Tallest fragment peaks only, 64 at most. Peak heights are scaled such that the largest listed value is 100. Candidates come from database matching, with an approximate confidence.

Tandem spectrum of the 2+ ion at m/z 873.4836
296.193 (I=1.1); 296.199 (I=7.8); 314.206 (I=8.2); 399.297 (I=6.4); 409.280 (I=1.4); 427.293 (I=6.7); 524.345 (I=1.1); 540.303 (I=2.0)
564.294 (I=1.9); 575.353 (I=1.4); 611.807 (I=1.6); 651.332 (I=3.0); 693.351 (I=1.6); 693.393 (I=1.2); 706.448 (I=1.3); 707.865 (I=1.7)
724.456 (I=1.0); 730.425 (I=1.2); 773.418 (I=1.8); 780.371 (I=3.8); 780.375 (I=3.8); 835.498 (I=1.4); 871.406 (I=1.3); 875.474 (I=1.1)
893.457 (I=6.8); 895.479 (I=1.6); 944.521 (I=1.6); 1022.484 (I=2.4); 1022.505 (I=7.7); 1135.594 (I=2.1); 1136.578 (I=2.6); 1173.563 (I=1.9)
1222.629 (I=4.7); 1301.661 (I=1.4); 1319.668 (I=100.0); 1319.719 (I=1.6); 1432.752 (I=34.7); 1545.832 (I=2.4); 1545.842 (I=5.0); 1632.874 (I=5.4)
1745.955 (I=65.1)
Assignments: 564.294 is y5; 693.351 is y6 +Q(deam); 780.375 is y7 +S; 893.457 is y8 +L; 1022.505 is y9 +Q(deam); 1135.594 is y10 +L; 1222.629 is y11 +S; 611.807 is y11^2; 1319.668 is y12 +P; 1432.752 is y13 +L; 1545.832 is y14 +I; 773.418 is y14^2; 1632.874 is y15 +S; 314.206 is b3 +ISI; 427.293 is b4 +L; 524.345 is b5 +P; 724.456 is b7 +SL; 1301.661 is y12-H2O; 651.332 is y12-H2O^2; 707.865 is y13-H2O^2; 296.199 is b3-H2O; 409.280 is b4-H2O; 706.448 is b7-H2O; 835.498 is b8-H2O; 399.297 is a4; 1745.955 is prec; 540.303 is int. PSLQ(deam)L
Putative peptide: ISILPSLQ(deam)LSQ(deam)DSSKK, probability 0.99
Mods: deamidation on Q8 and deamidation on Q11
Calculated mass: 1744.9458 Da
Mass error: +3.9 ppm
Share of listed intensity explained: 91%
Bond coverage: 11 of 15
Order not fixed by the main ion series: D12-K16

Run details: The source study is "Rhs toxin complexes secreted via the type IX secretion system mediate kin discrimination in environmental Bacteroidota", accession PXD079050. The sample material stems from Chryseobacterium nematophagum. Sample conditions: material: culture supernatant (secreted proteins); genotype: wild type; time: overnight culture; extract: TCA precipitation. The digesting enzyme was trypsin. Note that the instrument was timsTOF HT.